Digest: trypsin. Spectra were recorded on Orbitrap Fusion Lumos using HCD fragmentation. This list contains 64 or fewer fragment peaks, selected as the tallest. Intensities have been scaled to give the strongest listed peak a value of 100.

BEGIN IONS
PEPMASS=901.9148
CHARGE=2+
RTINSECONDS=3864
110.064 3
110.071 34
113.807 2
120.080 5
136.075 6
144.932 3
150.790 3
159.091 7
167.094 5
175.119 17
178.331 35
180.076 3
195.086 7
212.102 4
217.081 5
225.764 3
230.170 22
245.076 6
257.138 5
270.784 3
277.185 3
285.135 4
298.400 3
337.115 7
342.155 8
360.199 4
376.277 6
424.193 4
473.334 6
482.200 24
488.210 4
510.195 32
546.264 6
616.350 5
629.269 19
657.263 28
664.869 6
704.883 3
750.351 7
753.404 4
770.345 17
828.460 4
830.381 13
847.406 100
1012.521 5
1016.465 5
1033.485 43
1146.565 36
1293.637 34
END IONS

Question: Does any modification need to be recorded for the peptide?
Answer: No, there is none to report.

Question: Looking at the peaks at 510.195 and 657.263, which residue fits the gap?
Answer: gap=147.068; residue=phenylalanine (F); residue mass=147.068

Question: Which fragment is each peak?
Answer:
175.119: y1+
360.199: y3+
546.264: y5+
750.351: y7+
847.406: y8+
1033.485: y9+
1146.565: y10+
1293.637: y11+
245.076: b2+
510.195: b5+
657.263: b6+
770.345: b7+
830.381: y8-NH3+
1016.465: y9-NH3+
217.081: a2+
482.200: a5+
629.269: a6+
167.094: int. GH-CO
195.086: int. GH
257.138: int. HF-CO
285.135: int. HF
342.155: int. GHF
488.210: int. PGFGE
110.071: immonium H
120.080: immonium F
159.091: immonium W

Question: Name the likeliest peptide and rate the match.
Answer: DEAGHFLWPGFGENAR
Certainty: near certain, 99%